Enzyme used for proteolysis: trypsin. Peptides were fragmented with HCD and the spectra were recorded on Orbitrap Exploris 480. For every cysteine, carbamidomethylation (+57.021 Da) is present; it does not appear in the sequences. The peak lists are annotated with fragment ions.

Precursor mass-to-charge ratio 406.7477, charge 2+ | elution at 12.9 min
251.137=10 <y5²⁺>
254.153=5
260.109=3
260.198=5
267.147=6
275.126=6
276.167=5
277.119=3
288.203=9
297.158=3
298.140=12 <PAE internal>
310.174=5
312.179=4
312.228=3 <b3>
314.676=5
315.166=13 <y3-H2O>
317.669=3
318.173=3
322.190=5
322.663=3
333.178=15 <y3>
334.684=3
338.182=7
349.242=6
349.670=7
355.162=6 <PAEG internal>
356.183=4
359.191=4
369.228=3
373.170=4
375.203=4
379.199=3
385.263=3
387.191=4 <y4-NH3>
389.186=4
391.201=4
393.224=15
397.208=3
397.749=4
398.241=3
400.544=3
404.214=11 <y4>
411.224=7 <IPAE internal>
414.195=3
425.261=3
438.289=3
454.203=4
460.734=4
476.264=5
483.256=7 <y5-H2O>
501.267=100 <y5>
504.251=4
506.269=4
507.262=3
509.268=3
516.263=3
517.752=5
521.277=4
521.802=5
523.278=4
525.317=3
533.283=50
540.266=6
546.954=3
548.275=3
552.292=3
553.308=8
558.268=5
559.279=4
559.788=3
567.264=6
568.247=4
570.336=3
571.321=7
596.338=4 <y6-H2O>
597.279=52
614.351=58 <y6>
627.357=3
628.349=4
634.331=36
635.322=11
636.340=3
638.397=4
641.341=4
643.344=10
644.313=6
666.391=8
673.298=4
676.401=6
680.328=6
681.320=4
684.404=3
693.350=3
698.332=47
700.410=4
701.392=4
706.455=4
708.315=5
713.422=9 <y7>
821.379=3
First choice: VVIPAEGK
Reliability: confident, 99%
Modified residues: none; Error: +0.6 ppm; Explained intensity: 32%; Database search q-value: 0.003; Observed mass: 811.481 Da